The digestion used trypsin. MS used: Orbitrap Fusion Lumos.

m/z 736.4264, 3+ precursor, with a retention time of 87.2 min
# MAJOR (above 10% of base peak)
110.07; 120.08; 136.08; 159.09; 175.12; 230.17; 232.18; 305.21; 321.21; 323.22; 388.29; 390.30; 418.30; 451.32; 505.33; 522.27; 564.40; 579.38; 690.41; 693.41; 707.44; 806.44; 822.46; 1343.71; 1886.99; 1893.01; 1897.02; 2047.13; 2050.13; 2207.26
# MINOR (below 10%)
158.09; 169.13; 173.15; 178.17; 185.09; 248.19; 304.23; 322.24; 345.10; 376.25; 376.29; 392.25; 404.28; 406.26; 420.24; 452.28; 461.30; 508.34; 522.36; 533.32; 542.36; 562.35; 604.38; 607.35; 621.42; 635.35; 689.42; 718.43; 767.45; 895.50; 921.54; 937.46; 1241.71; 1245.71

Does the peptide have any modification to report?
Yes. Mods: a TMTpro tag on the N-terminus, a TMTpro tag on K6 and a TMTpro tag on K10.

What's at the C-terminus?
Lysine, symbol K.

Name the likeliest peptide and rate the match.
{"[+304.2071]-LWSDFK[+304.2071]DQQK[+304.2071]": 0.99}

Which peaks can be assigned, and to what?
y1 +K[+304.2071] 451.32
y2 +Q 579.38
y3 +Q 707.44
y4 +D 822.46
b1 +[+304.2071]-L 418.30
b2 +W 604.38
b4 +SD 806.44
b6(2+) +FK[+304.2071] 693.41
y2-NH3 562.35
y3-H2O 689.42
y3-NH3 690.41
a1 390.30
precursor 2207.26
imm. F 120.08
imm. W 159.09
intact tag 305.21

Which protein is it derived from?
Probable ATP-dependent RNA helicase DDX46 (Ddx46, Q569Z5), residues 752 to 761.

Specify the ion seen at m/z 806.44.
You are looking at b4 at m/z 806.44, which corresponds to the first 4 residues (LWSD), charge 1+.